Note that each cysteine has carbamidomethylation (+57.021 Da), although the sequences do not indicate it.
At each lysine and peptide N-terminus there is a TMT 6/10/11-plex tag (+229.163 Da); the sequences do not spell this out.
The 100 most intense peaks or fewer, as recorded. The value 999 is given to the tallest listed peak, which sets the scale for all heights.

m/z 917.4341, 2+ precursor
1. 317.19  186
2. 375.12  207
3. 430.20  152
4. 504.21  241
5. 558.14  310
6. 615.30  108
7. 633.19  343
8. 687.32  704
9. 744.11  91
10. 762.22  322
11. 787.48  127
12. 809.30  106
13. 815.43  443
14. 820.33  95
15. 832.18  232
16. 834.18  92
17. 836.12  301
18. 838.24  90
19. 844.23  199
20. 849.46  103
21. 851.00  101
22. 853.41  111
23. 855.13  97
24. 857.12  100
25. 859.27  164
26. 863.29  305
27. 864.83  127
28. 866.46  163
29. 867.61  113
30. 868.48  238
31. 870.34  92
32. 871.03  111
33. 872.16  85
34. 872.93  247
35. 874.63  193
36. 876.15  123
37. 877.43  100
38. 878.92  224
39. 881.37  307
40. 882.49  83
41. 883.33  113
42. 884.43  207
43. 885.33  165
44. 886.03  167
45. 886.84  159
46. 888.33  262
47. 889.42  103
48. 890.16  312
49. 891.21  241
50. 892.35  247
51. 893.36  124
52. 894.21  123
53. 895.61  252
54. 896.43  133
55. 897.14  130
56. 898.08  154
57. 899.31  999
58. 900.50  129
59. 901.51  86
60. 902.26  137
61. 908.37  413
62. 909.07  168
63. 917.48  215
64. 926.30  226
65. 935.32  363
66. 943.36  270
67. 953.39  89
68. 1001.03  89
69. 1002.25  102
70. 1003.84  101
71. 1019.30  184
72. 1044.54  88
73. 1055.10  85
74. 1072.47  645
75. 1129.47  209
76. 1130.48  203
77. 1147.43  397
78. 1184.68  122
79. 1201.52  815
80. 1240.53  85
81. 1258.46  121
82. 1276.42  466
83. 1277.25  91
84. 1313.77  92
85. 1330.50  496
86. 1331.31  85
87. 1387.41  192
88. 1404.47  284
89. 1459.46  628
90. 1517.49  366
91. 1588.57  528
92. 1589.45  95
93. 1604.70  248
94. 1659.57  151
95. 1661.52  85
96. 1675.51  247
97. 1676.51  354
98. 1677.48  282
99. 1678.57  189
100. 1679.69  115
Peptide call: SLQEQQEEEEEAR
Est. probability: 99%
Calculated mass: 1832.8591 Da | Error: -3.0 ppm | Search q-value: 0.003 | Observed mass: 1832.854 Da | Peptide ends: one end was not made by the enzyme | Order not shown by the fragments: none
What each peak is: 375.12 (y3); 504.21 (y4); 633.19 (y5); 762.22 (y6); 1019.30 (y8); 1147.43 (y9); 1276.42 (y10); 1404.47 (y11); 1517.49 (y12); 317.19 (b1); 430.20 (b2); 558.14 (b3); 687.32 (b4); 815.43 (b5); 943.36 (b6); 1072.47 (b7); 1201.52 (b8); 1330.50 (b9); 1459.46 (b10); 1588.57 (b11); 1659.57 (b12); 1002.25 (y8-NH3); 1258.46 (y10-H2O); 1387.41 (y11-NH3); 926.30 (b6-NH3); 908.37 (parent-H2O++); 1277.25 (y10 isotope); 1331.31 (b9 isotope); 1589.45 (b11 isotope)

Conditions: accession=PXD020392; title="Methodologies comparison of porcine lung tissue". Organism(s): Sus scrofa domesticus. Lung proteins extracted by boiling in SDS/NP-40 lysis buffer, BCA and in-gel quantitation, TMT 11-plex labelling, peptide fractionation, Orbitrap LC-MS with MS2, SPS-MS3 or RTS-MS3 acquisition. Sample details: material: lung tissue; tmt mix: control and hydrogen sulfide inhalation lung samples; fraction: fraction 4. Digestion: trypsin. Setup: Orbitrap Fusion Lumos, CID. Fragment m/z values are accurate only to about 0.5.